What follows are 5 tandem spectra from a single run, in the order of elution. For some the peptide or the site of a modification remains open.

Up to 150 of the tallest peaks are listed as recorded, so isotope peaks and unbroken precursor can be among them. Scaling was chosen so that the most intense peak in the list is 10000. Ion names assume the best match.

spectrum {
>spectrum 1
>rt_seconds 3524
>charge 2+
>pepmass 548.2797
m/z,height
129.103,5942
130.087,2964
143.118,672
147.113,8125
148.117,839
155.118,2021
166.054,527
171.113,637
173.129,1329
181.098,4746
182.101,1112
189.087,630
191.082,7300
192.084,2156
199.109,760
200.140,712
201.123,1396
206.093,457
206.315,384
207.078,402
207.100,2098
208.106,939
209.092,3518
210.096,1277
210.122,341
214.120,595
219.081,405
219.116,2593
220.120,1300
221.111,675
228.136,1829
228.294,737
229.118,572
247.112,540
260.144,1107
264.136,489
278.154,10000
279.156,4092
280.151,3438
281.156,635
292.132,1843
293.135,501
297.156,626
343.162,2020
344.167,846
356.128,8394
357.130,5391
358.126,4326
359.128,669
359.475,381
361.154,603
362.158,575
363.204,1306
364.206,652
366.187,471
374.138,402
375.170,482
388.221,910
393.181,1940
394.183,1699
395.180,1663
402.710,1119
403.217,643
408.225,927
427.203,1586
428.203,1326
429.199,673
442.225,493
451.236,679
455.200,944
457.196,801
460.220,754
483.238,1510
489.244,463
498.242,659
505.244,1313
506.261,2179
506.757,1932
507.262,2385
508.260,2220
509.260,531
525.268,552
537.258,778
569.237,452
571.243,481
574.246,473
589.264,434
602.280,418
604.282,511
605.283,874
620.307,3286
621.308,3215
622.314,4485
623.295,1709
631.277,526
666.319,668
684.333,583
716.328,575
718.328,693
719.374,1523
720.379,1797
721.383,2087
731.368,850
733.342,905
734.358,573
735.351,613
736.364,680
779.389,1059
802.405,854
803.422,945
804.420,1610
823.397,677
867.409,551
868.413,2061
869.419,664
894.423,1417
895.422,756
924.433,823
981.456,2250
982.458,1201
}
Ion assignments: 129.10 y1-H2O | 130.09 y1-NH3 | 147.11 y1 | 148.12 y1 13C | 173.13 a2 | 201.12 b2 | 408.23 y3 | 666.32 y5 | 779.39 y6 | 894.42 y7 | 895.42 y7 13C | 981.46 y8 | 982.46 y8 13C
Proposed sequence: LSDLEENFK picked at isotope +1
Estimated probability: 90%
Modified residues: none
Calculated mass: 1093.5292 Da
Explained intensity: 16%
Organism: Bombyx mori

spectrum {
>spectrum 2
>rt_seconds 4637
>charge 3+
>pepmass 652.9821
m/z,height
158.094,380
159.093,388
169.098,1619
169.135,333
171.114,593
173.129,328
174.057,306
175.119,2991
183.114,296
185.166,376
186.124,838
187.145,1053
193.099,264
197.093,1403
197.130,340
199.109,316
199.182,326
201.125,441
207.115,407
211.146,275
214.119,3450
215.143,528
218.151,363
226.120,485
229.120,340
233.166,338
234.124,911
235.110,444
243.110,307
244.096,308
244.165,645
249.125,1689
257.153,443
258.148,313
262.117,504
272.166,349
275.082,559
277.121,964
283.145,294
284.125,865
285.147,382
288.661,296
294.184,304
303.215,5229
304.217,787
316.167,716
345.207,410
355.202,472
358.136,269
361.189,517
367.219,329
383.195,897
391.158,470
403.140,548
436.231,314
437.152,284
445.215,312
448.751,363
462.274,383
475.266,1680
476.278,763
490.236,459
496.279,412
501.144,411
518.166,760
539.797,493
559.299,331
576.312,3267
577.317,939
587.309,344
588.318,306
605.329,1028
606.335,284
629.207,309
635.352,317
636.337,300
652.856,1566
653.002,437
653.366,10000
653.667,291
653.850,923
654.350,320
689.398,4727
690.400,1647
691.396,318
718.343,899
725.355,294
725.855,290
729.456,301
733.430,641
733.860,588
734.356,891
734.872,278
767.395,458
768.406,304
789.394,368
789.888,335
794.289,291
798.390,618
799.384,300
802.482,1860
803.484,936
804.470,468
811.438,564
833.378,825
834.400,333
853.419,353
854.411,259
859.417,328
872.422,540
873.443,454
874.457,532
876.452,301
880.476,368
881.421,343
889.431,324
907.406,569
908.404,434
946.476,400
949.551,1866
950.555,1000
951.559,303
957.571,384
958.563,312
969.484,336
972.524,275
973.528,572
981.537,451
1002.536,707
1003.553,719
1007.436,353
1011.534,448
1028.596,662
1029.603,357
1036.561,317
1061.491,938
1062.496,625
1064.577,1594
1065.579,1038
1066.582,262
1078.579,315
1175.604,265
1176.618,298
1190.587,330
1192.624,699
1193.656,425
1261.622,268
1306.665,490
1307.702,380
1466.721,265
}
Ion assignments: 158.09 y1-NH3 | 175.12 y1 | 186.12 a2 | 197.09 b2-NH3 | 214.12 b2 | 243.11 NQ internal | 244.10 QD internal | 249.13 FE-CO internal | 275.08 C(+57.02)N internal | 277.12 FE internal | 288.66 y5^2+ | 303.22 y2 | 304.22 y2 13C | 358.14 NQD internal | 361.19 b3 | 403.14 C(+57.02)NQ internal | 437.15 FEC(+57.02) internal | 475.27 y4 | 490.24 b4 | 518.17 C(+57.02)NQD internal | 576.31 y5 | 577.32 y5 13C | 689.40 y6 | 690.40 y6 13C | 733.86 y12^2+ | 734.36 y12^2+ 13C | 802.48 y7 | 803.48 y7 13C | 949.55 y8 | 950.56 y8 13C | 951.56 y8 13C2 | 1064.58 y9 | 1065.58 y9 13C | 1066.58 y9 13C2 | 1175.60 y10-NH3 | 1466.72 y12
Proposed sequence: VNFEC(+57.02)NQDFILTGDKR picked at isotope +1
Estimated probability: 99%
Modified residues: carbamidomethylation on C5
Calculated mass: 1954.9207 Da
Explained intensity: 42%

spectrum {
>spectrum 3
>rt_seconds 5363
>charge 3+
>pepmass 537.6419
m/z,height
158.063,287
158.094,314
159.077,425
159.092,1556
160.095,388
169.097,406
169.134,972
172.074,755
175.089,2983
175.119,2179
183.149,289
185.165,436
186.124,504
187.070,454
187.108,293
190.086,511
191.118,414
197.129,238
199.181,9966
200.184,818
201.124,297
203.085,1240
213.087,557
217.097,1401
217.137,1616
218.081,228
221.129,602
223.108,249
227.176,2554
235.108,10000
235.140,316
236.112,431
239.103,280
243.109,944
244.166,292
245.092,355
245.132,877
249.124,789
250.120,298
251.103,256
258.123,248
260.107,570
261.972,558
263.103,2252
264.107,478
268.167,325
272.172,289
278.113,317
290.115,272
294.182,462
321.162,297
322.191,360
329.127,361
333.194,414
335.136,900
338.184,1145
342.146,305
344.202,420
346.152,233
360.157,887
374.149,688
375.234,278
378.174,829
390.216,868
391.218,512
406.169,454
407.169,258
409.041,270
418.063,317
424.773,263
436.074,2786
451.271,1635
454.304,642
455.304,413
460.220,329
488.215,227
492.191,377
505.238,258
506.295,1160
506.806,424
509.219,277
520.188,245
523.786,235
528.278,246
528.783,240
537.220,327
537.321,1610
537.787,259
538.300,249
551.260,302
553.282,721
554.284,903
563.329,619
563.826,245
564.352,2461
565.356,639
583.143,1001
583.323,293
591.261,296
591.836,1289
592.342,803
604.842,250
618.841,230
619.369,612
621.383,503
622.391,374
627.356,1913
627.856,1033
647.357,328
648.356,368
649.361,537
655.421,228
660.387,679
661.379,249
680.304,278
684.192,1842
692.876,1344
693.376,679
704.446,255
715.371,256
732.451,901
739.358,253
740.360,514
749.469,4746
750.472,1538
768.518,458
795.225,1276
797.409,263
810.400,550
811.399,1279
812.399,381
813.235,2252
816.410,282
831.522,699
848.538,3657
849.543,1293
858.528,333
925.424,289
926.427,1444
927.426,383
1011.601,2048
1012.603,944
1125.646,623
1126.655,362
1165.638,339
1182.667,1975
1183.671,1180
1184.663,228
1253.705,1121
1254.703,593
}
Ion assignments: 158.09 y1-NH3 | 172.07 GN internal | 175.09 MA-CO internal | 175.12 y1 | 199.18 a2 | 200.18 a2 13C | 203.09 MA internal | 217.14 IM-CO internal | 227.18 b2 | 243.11 AGN internal | 245.13 IM internal | 250.12 NY-CO internal | 260.11 MAG internal | 278.11 NY internal | 335.14 GNY internal | 338.18 y2 | 374.15 MAGN internal | 375.23 y5^2+ | 424.77 y6^2+ | 451.27 y3 | 563.33 y8^2+ | 563.83 y8^2+ 13C | 564.35 y4 | 565.36 y4 13C | 583.32 y9-NH3^2+ | 591.84 y9^2+ | 592.34 y9^2+ 13C | 618.84 y10-NH3^2+ | 627.36 y10^2+ | 627.86 y10^2+ 13C | 692.88 y11^2+ | 693.38 y11^2+ 13C | 749.47 y5 | 750.47 y5 13C | 848.54 y6 | 849.54 y6 13C | 1011.60 y7 | 1012.60 y7 13C | 1125.65 y8 | 1126.66 y8 13C | 1165.64 y9-NH3 | 1182.67 y9 | 1183.67 y9 13C | 1253.71 y10 | 1254.70 y10 13C
Proposed sequence: LIMAGNYVK(+57.02)IIYR
Estimated probability: 35%
Alternatives: LIMAGNYVK(+57.02)LIYR (35%)

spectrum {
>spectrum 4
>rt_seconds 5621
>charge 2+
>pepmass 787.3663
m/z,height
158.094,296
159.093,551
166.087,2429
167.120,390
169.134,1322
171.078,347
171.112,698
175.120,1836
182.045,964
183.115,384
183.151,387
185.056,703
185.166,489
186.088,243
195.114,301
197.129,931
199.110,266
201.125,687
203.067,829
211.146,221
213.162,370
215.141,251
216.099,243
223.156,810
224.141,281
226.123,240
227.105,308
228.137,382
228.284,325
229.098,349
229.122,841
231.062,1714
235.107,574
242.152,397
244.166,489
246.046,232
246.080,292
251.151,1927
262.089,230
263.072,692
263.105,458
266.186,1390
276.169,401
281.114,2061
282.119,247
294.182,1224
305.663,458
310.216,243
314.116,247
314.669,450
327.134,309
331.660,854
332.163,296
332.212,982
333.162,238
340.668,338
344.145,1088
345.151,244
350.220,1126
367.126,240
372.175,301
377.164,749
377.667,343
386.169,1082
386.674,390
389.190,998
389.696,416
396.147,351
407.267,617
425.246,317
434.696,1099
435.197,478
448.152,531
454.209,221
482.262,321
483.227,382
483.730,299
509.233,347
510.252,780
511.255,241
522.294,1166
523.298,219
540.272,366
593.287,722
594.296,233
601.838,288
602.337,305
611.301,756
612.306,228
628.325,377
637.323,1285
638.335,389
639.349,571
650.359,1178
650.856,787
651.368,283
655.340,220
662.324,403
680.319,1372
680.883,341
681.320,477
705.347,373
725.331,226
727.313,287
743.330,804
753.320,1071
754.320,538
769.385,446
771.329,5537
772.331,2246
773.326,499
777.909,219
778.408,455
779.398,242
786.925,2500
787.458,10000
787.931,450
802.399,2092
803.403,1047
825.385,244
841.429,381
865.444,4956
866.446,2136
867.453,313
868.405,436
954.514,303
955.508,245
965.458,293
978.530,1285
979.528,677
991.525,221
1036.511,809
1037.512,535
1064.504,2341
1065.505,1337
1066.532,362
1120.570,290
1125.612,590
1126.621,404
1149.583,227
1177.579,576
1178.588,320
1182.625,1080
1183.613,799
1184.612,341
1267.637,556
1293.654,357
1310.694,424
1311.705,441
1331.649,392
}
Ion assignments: 166.09 y1 | 223.16 a2 | 251.15 b2 | 263.11 y2-H2O | 281.11 y2 | 282.12 y2 13C | 294.18 PPV internal | 332.21 b3-H2O | 344.15 IDD internal | 345.15 IDD internal 13C | 350.22 b3 | 377.16 b6-H2O^2+ | 377.67 b6-H2O^2+ 13C | 386.17 b6^2+ | 386.67 b6^2+ 13C | 407.27 PPVI internal | 434.70 b7^2+ | 435.20 b7^2+ 13C | 483.23 b8^2+ | 483.73 b8^2+ 13C | 510.25 b4 | 511.26 b4 13C | 522.29 PPVID internal | 523.30 PPVID internal 13C | 540.27 PVIDD internal | 593.29 b5-H2O | 611.30 b5 | 612.31 b5 13C | 637.32 PPVIDD internal | 705.35 y6 | 743.33 a6 | 753.32 b6-H2O | 754.32 b6-H2O 13C | 771.33 b6 | 772.33 b6 13C | 802.40 y7 | 803.40 y7 13C | 1036.51 a9 | 1037.51 a9 13C | 1064.50 b9 | 1065.51 b9 13C | 1177.58 b10 | 1178.59 b10 13C
Proposed sequence: HLVC(+57.02)TC(+57.02)PPVIDDF picked at isotope +1
Estimated probability: 99%
Modified residues: carbamidomethylation on C4 and carbamidomethylation on C6
Calculated mass: 1571.7112 Da
Explained intensity: 38%
Organism: Bombyx mori

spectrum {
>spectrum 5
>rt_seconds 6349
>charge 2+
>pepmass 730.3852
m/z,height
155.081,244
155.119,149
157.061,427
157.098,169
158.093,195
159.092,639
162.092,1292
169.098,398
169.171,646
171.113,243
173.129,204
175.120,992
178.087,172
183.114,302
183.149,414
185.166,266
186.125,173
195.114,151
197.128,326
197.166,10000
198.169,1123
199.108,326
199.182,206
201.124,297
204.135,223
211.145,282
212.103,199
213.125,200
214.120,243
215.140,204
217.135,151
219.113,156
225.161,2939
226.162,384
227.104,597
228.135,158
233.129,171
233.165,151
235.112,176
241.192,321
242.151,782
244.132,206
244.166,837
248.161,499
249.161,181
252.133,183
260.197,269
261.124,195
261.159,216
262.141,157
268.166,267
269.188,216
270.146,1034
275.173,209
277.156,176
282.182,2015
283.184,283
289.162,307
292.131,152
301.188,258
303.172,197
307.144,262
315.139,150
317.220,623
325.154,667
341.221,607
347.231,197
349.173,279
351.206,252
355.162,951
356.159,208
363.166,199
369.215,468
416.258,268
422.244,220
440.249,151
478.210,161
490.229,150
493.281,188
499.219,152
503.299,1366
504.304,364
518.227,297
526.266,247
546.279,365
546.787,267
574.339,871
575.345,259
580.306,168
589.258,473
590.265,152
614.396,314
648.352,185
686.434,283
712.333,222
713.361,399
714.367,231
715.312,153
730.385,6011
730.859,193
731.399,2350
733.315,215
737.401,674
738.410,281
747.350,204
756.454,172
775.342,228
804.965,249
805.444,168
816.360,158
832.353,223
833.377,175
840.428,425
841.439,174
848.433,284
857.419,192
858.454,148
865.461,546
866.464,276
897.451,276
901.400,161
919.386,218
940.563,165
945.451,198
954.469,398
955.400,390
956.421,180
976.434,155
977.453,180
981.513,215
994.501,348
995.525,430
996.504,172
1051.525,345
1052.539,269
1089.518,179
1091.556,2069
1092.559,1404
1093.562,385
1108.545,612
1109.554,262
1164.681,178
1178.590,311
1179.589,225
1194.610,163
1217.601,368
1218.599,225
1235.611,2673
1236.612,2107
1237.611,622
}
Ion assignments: 157.10 VG internal | 159.09 Imm-W | 171.11 GI internal | 197.17 a2 | 198.17 a2 13C | 199.11 PE-CO internal | 225.16 b2 | 226.16 b2 13C | 227.10 PE internal | 244.13 VGS internal | 260.20 y2 | 282.18 b3 | 283.18 b3 13C | 292.13 QY internal | 317.22 y3 | 341.22 a4 | 351.21 b4-H2O | 355.16 PEQ internal | 363.17 QYA internal | 369.22 b4 | 478.21 YAWG internal | 503.30 y4 | 504.30 y4 13C | 518.23 PEQY internal | 546.28 y9^2+ | 574.34 y5 | 575.35 y5 13C | 730.39 parent^2+ | 737.40 y6 | 738.41 y6 13C | 775.34 PEQYAW internal | 848.43 y7-NH3 | 865.46 y7 | 866.46 y7 13C | 994.50 y8 | 1091.56 y9 | 1092.56 y9 13C | 1093.56 y9 13C2 | 1178.59 y10 | 1179.59 y10 13C | 1217.60 y11-H2O | 1218.60 y11-H2O 13C | 1235.61 y11 | 1236.61 y11 13C | 1237.61 y11 13C2
Proposed sequence: (+26.02)-VVGSPEQYAWGIK
Estimated probability: 85%
Modified residues: an acetaldehyde adduct on the N-terminus
Calculated mass: 1458.7507 Da
Explained intensity: 59%

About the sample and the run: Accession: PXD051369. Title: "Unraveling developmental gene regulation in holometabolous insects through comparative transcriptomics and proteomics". Source species: Bombyx mori. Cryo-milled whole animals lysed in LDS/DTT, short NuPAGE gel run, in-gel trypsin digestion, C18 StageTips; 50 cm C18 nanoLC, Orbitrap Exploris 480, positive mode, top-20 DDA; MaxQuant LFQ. Conditions of this sample: material: whole animal; time: pupa, day 3 post-pupation; stage: pupa. Enzyme: trypsin. Tandem mass spectra were obtained on Orbitrap Exploris 480 by means of HCD fragmentation.